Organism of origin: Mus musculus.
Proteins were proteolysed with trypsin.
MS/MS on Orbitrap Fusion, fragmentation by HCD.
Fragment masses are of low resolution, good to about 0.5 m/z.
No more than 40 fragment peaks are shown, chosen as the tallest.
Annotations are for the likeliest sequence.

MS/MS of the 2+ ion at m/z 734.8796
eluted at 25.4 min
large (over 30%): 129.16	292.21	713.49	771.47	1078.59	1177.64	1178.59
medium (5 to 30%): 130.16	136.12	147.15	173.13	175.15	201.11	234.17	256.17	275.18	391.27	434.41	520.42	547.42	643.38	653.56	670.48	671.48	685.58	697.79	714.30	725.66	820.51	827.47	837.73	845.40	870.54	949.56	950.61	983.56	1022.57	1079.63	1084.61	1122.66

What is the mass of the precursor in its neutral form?
Neutral mass = 2 × (m/z − 1.00728) = 1467.745 Da.

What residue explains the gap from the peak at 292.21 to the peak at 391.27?
The gap amounts to 99.06; the matching residue is valine (V) at residue mass 99.07.

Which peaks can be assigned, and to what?
147.15	y1 +K
234.17	y2 +S
434.41	y4 +SI
547.42	y5 +L
820.51	y8 +ASD
949.56	y9 +E
1078.59	y10 +E
1177.64	y11 +V
653.56	y12^2 +K
292.21	b2 +YK
391.27	b3 +V
520.42	b4 +E
1122.66	b10
129.16	y1-H2O
275.18	b2-NH3
950.61	y9+i
1079.63	y10+i
1178.59	y11+i

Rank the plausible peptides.
YKVEEASDLSISK - confident, 99%

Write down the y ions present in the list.
y1, y2, y4, y5, y8, y9, y10, y11 and y12.